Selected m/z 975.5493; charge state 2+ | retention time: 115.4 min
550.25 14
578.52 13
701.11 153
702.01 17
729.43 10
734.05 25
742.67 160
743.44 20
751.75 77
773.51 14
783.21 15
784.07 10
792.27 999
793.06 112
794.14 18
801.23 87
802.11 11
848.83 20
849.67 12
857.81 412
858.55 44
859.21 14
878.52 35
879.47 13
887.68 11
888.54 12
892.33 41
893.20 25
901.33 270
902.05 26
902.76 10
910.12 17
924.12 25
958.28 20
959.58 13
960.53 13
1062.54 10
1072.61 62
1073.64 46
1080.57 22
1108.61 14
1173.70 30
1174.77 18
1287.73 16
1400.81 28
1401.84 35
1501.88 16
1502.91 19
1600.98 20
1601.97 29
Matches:
* [TMTpro]-LQNLDALTNLTVLSM (90%)
Mods: a TMTpro tag on the N-terminus; Monoisotopic mass: 1949.0828 Da; Backbone bonds with an ion: 6 of 14; Species: Homo sapiens; Neutral mass: 1949.084 Da; Termini: one end was not made by the enzyme
Interpreted peaks:
550.25 14 n/a
578.52 13 n/a
701.11 153 n/a
702.01 17 n/a
729.43 10 n/a
734.05 25 n/a
742.67 160 n/a
743.44 20 n/a
751.75 77 n/a
773.51 14 n/a
783.21 15 n/a
784.07 10 n/a
792.27 999 n/a
793.06 112 n/a
794.14 18 n/a
801.23 87 n/a
802.11 11 n/a
848.83 20 n/a
849.67 12 n/a
857.81 412 n/a
858.55 44 n/a
859.21 14 n/a
878.52 35 y8+
879.47 13 y8+ isotope
887.68 11 n/a
888.54 12 n/a
892.33 41 n/a
893.20 25 n/a
901.33 270 n/a
902.05 26 n/a
902.76 10 n/a
910.12 17 n/a
924.12 25 n/a
958.28 20 n/a
959.58 13 n/a
960.53 13 n/a
1062.54 10 n/a
1072.61 62 b7+
1073.64 46 b7+ isotope
1080.57 22 n/a
1108.61 14 n/a
1173.70 30 b8+
1174.77 18 b8+ isotope
1287.73 16 b9+
1400.81 28 b10+
1401.84 35 n/a
1501.88 16 b11+
1502.91 19 n/a
1600.98 20 b12+
1601.97 29 n/a

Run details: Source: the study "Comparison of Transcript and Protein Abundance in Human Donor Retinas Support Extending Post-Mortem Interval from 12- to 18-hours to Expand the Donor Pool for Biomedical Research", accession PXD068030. Species of origin: Homo sapiens. Recorded for this sample: material: retina (macular punch inferior to fovea); mixed in multiplex: post-mortem interval 12 h and 18 h, 7 donors; fraction: high pH fraction 32% acetonitrile. Enzyme: trypsin. Spectra from Orbitrap Eclipse, fragmentation method CID. MS2 resolution: low (0.5 m/z tolerance).